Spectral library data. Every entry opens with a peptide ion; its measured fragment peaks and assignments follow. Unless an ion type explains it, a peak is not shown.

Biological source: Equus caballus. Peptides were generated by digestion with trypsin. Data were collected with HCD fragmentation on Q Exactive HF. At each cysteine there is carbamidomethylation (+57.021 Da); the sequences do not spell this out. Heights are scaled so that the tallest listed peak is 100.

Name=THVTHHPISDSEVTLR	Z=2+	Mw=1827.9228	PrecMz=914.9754
1116.596 / 100 [y10]
1253.656 / 36 [y11]
713.349 / 33 [b6]
239.114 / 19 [b2]
338.183 / 18 [b3]
685.354 / 15 [a6]
1390.730 / 14 [y12]
704.393 / 14 [y6]
1491.771 / 14 [y13]
175.120 / 13 [y1]
576.289 / 13 [b5]
905.957 / 11 [prec-H2O^2+]
746.387 / 10 [y13^2+]
439.233 / 9 [b4]
558.279 / 9 [b5-H2O]
548.299 / 8 [a5]
795.919 / 8 [y14^2+]
1125.537 / 7 [b10]
275.126 / 6 [int. HH]
475.244 / 4 [int. HVTH]
376.176 / 4 [int. THH]
1654.819 / 4 [b15]
627.337 / 4 [y11^2+]
235.121 / 4 [int. HP]
421.223 / 4 [b4-H2O]
488.323 / 3 [y4]
Confidence: high

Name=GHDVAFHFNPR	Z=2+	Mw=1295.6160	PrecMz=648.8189
195.089 / 100 [b2]
310.116 / 87 [b3]
888.451 / 80 [y7]
1102.547 / 79 [y9]
817.413 / 51 [y6]
987.519 / 46 [y8]
167.094 / 35 [a2]
670.343 / 35 [y5]
533.285 / 24 [y4]
409.184 / 23 [b4]
480.222 / 21 [b5]
272.173 / 19 [y2]
110.072 / 18 [imm(H)]
292.105 / 17 [b3-H2O]
386.216 / 10 [y3]
627.290 / 10 [b6]
620.308 / 9 [y10^2+]
551.779 / 9 [y9^2+]
255.146 / 8 [y2-NH3]
175.120 / 7 [y1]
253.094 / 6 [int. HD]
452.227 / 5 [a5]
369.186 / 5 [y3-NH3]
764.349 / 5 [b7]
1025.463 / 4 [b9]
494.262 / 4 [y8^2+]
335.675 / 4 [y5^2+]
1085.523 / 4 [y9-NH3]
911.415 / 4 [b8]
444.728 / 4 [y7^2+]
599.295 / 3 [a6]
653.316 / 3 [y5-NH3]
639.812 / 3 [prec-H2O^2+]
286.140 / 3 [int. DVA]
285.135 / 3 [int. FH]
871.423 / 3 [y7-NH3]
736.357 / 2 [a7]
352.162 / 2 [int. HDV]
Confidence: high